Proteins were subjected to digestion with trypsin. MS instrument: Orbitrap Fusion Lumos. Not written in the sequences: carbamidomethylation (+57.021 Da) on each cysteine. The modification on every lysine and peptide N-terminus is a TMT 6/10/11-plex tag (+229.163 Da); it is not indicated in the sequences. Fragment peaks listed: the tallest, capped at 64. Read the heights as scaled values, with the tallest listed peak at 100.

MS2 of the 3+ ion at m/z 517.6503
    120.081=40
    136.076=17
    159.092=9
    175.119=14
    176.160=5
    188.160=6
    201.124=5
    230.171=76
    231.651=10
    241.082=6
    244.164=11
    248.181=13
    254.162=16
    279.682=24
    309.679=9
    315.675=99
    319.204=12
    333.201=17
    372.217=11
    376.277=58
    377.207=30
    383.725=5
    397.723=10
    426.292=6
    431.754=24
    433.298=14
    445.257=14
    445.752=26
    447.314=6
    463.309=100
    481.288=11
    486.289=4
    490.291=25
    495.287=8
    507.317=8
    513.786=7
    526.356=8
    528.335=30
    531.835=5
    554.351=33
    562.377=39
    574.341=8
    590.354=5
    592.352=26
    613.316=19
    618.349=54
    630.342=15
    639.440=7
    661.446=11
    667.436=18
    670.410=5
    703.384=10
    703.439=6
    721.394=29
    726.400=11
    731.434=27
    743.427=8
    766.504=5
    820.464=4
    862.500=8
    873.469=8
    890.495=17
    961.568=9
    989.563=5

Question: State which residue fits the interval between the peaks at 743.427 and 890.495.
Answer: The observed gap, 147.068, agrees with the residue mass of phenylalanine (F), 147.068.

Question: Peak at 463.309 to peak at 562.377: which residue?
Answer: The gap equals 99.068 and corresponds to valine (V), which has a residue mass of 99.068.

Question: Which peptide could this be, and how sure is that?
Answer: REDLFVVSK (very high)

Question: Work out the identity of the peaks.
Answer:
| m/z | ion |
|---|---|
| 376.277 | y(1) |
| 463.309 | y(2) |
| 562.377 | y(3) |
| 661.446 | y(4) |
| 630.342 | b(3) |
| 315.675 | b(3)^2+ |
| 743.427 | b(4) |
| 372.217 | b(4)^2+ |
| 890.495 | b(5) |
| 445.752 | b(5)^2+ |
| 989.563 | b(6) |
| 495.287 | b(6)^2+ |
| 613.316 | b(3)-17 |
| 726.400 | b(4)-17 |
| 873.469 | b(5)-17 |
| 862.500 | a(5) |
| 961.568 | a(6) |
| 120.081 | Imm-F |
| 230.171 | whole tag |
Likely interfering peptide: M(ox)LQLVEESK (3+, m/z 517.64): b(2) 490.291, y(3) 592.352, b(3) 618.349, y(4) 721.394, b(4) 731.434, y(5) 820.464